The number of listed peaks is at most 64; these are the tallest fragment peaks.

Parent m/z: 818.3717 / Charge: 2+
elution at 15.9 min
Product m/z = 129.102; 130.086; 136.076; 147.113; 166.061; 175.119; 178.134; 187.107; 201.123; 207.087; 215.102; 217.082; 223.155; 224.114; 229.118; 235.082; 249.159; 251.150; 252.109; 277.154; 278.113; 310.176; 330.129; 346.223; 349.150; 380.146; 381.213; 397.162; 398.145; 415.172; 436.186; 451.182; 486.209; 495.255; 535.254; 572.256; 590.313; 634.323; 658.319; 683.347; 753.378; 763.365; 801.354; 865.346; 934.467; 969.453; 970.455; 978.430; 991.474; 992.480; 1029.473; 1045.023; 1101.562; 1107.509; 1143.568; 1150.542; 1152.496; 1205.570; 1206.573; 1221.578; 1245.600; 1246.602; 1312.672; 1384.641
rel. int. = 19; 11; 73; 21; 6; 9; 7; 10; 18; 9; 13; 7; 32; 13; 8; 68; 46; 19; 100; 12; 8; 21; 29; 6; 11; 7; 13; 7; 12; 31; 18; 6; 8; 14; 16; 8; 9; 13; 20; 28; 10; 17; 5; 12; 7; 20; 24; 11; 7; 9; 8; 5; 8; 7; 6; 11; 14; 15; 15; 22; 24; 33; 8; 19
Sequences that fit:
1. NHYASEYIYNAYK, 0.90
Mods: none
Molecular formula: C76H102N18O23
Calculated monoisotopic mass: 1634.7365 Da
Matched intensity: 55%
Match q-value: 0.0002
Protein match: Aldehyde-alcohol dehydrogenase (Cthe_0423, A3DCI2)
Residues: 77-89
Precursor neutral mass: 1634.729 Da
Marked peaks: y1-H2O (129.102), y1-NH3 (130.086), immonium Y (136.076), y1 (147.113), SE internal (217.082), a2 (224.114), b2-NH3 (235.082), YI-CO internal (249.159), b2 (252.109), YI internal (277.154), YN internal (278.113), y2 (310.176), YNA internal (349.150), SEY internal (380.146), y3 (381.213), b3-H2O (397.162), b3-NH3 (398.145), b3 (415.172), YASE internal (451.182), b4 (486.209), y4 (495.255), y5 (658.319), b7 (865.346), y7 (934.467), b8 (978.430), y9 (1150.542), y10 (1221.578), y11 (1384.641)

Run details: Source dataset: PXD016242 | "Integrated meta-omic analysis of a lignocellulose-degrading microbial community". A cellulose-degrading, methane-producing microbial consortium (SEM1b) enriched from a biogas reactor was grown on spruce cellulose and sampled over its life cycle at eight time points in triplicate flasks. Metaproteomics, with metatranscriptomics and metabolomics, was used to estimate absolute protein and RNA levels and protein-to-RNA ratios per population over time. The sample: organism: SEM1b microbial consortium (Ruminiclostridium thermocellum, Coprothermobacter proteolyticus, Methanothermobacter thermautotrophicus and others); material: cells from culture; medium: spruce cellulose medium; time: 13 h. The proteins were cleaved with trypsin. The peptide ions were fragmented by HCD; the mass spectrometer was Q Exactive.